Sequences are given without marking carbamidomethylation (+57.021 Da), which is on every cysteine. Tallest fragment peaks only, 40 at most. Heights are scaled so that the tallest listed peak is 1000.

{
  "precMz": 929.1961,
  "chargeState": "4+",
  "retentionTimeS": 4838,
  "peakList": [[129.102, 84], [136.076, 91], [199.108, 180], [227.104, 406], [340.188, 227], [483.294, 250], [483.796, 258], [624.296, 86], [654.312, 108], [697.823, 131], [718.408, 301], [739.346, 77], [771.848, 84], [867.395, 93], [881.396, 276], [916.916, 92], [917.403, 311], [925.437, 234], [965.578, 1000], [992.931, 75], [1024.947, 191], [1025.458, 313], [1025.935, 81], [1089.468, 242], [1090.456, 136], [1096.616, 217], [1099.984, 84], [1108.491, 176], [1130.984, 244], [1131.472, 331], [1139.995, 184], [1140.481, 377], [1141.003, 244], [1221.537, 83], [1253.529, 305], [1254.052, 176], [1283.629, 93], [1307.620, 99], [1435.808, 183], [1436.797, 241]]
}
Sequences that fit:
  RPEEIGAGDQGHM[Oxidation]FGYATDETPELMPLSHVLATK (0.90)
Modified residues: oxidation on M13
Elemental formula: C161H249N43O54S2
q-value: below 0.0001
Precursor neutral mass: 3712.755 Da
Order not fixed by the main ion series: R1-D9, Q10-H12, F14-Y16, T18-D19, P22-L24, P26-K34
Annotation: 129.102 y1-H2O+, 136.076 imm(Y), 199.108 internal-TP, 227.104 internal-PE, 340.188 internal-PEL, 483.294 y9++, 483.796 y9++ 13C, 624.296 b12++, 697.823 b13++, 718.408 y13++, 881.396 b16++, 916.916 b17++, 925.437 b9+, 965.578 y9+, 1024.947 b19++, 1089.468 b20++, 1096.616 y10+, 1130.984 b21-H2O++, 1131.472 b21-NH3++, 1139.995 b21++, 1435.808 y13+

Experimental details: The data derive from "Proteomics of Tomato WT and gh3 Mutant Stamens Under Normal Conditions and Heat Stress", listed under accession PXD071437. The sample was taken from Solanum lycopersicum. Recorded for this sample: strain: Micro-Tom; material: stamens from 10 mm floral buds. Digested with trypsin. Instrument: Q Exactive.